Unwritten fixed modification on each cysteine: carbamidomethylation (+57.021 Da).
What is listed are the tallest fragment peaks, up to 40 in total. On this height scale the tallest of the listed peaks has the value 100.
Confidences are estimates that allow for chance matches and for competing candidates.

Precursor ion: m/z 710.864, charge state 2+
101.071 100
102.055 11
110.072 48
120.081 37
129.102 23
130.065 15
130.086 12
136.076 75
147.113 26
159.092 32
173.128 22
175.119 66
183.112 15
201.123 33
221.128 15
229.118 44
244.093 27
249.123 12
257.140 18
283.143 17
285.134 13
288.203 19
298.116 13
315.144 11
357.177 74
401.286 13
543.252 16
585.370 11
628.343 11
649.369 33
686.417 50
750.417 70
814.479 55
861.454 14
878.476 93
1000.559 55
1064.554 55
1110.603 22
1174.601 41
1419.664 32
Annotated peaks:
175.119	y1 +R
288.203	y2 +L
401.286	y3 +L
649.369	y5 +TM[Oxidation]
750.417	y6 +T
878.476	y7 +Q
1064.554	y8 +W
229.118	b2 +LD
357.177	b3 +Q
543.252	b4 +W
585.370	y5-CH4SO
686.417	y6-CH4SO
814.479	y7-CH4SO
861.454	y7-NH3
1000.559	y8-CH4SO
1174.601	y9-H2O
201.123	a2
244.093	internal DQ
315.144	internal QW
101.071	imm Q
159.092	imm W
Putative IDs:
* LDQWQTTM[Oxidation]LLR 99%
Modifications: oxidation on M8 | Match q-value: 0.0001

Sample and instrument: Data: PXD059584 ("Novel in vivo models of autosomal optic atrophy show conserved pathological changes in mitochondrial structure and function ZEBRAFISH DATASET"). The biological source of the sample is Danio rerio. The protease used was trypsin. Acquisition was done on Q Exactive. These are deconvoluted peaks, so an ion of higher charge, the precursor included, can appear at its 1+ m/z.